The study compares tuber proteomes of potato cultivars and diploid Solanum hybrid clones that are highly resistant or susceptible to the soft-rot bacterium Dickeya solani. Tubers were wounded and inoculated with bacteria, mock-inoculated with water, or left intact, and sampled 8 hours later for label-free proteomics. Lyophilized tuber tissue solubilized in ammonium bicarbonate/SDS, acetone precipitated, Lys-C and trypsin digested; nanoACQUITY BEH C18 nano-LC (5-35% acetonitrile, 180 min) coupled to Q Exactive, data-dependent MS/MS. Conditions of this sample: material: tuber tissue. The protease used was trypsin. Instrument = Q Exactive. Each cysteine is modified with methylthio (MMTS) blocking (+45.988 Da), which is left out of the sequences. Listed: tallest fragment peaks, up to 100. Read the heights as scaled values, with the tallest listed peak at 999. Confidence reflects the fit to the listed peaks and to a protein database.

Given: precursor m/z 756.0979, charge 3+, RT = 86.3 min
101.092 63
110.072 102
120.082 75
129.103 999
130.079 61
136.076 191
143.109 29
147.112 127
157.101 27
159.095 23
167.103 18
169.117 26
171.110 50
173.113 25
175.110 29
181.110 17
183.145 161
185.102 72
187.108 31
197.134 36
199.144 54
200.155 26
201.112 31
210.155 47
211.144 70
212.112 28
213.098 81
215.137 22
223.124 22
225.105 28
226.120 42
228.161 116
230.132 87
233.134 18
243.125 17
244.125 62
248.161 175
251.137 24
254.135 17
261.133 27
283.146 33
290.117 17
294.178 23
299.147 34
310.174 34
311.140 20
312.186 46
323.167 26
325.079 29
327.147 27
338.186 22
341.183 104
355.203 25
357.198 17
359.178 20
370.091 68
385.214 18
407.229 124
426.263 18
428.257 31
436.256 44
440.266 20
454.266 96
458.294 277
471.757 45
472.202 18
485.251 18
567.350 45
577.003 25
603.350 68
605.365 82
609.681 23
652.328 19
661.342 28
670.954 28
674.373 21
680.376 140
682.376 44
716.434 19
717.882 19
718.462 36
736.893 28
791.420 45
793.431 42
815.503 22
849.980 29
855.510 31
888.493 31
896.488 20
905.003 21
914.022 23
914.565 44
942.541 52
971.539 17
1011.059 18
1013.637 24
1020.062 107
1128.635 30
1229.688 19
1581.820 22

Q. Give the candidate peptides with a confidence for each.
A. {"KVPDKLLDQTSVSHLFPITK": 0.99}

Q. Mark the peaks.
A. 129.103 [y1-H2O]; 458.294 [y4]; 248.161 [y2]; 680.376 [y18(3+)]; 147.112 [y1]; 1020.062 [y18(2+)]; 341.183 [int. PDK]; 110.072 [Imm-H]; 454.266 [int. PDKL]; 605.365 [y5]; 120.082 [Imm-F]; 211.144 [b2-NH3]; 942.541 [y8]; 567.350 [int. PDKLL]; 682.376 [int. PDKLLD]; 793.431 [y14(2+)]; 718.462 [y6]; 428.257 [y7(2+)]; 855.510 [y7]; 1128.635 [y10]; 849.980 [y15(2+)]; 736.893 [y13(2+)]; 212.112 [b4-NH3(2+)]; 294.178 [y5-H2O(2+)]; 914.022 [y16(2+)]; 905.003 [b16(2+)]; 896.488 [b16-NH3(2+)]; 1229.688 [y11]; 1011.059 [y18-H2O(2+)]; 485.251 [int. SHLF]; 971.539 [y17(2+)]